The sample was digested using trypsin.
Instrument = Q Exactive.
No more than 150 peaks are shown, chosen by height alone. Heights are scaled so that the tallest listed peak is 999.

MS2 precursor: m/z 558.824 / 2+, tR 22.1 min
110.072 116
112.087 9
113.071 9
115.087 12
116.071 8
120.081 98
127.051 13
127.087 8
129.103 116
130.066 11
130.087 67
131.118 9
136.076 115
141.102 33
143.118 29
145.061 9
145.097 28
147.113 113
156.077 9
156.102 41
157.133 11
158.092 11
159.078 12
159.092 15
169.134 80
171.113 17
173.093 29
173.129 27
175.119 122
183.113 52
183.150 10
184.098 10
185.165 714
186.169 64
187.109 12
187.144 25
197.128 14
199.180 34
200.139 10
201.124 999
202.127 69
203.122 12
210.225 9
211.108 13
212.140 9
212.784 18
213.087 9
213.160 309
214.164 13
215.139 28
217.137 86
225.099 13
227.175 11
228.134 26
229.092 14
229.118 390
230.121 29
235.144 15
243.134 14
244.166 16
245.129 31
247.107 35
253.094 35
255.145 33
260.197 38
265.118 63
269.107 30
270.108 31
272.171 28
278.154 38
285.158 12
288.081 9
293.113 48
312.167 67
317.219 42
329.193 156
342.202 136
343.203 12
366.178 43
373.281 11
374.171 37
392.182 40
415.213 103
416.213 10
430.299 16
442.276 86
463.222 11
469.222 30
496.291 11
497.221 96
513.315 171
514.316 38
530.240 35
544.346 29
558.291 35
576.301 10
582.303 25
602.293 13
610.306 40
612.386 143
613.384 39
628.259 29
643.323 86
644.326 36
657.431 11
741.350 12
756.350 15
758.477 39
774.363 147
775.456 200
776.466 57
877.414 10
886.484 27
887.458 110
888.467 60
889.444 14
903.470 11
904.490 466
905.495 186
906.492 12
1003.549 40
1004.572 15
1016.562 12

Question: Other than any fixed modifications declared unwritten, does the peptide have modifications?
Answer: No modifications to list.

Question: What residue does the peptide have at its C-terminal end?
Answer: R, that is, arginine.

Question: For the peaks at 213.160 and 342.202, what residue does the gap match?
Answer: The gap equals 129.042 and corresponds to glutamate (E), which has a residue mass of 129.043.

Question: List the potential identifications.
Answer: LVEYVAIGPR
ID confidence: confident

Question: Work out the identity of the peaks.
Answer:
- 201.124: VE-CO internal
- 185.165: a2
- 904.490: y8
- 229.118: VE internal
- 213.160: b2
- 775.456: y7
- 905.495: y8 M+1
- 513.315: y5
- 329.193: y3
- 612.386: y6
- 342.202: b3
- 175.119: y1
- 136.076: imm. Y
- 887.458: y8-NH3
- 442.276: y4
- 202.127: VE-CO internal M+1
- 312.167: y3-NH3
- 186.169: a2 M+1
- 265.118: EY-CO internal
- 888.467: y8-NH3 M+1
- 293.113: EY internal
- 1003.549: y9
- 392.182: VEY internal
- 613.384: y6 M+1
- 514.316: y5 M+1
- 374.171: VEY-H2O internal
- 255.145: y2-NH3
- 230.121: VE internal M+1
- 143.118: VA-CO internal
- 272.171: y2
- 886.484: y8-H2O
- 171.113: VA internal
- 211.108: VE-H2O internal
- 214.164: b2 M+1
- 343.203: b3 M+1
- 906.492: y8 M+2
- 496.291: y5-NH3
- 463.222: EYVA internal
- 158.092: y1-NH3
- 112.087: imm. R-NH3

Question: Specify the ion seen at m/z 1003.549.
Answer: That peak, m/z 1003.549, is y9: the last 9 residues (VEYVAIGPR), charge 1+.

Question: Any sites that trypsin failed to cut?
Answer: The peptide contains none.

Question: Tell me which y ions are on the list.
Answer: y1, y2, y3, y4, y5, y6, y7, y8 and y9.

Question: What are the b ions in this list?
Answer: b2 and b3.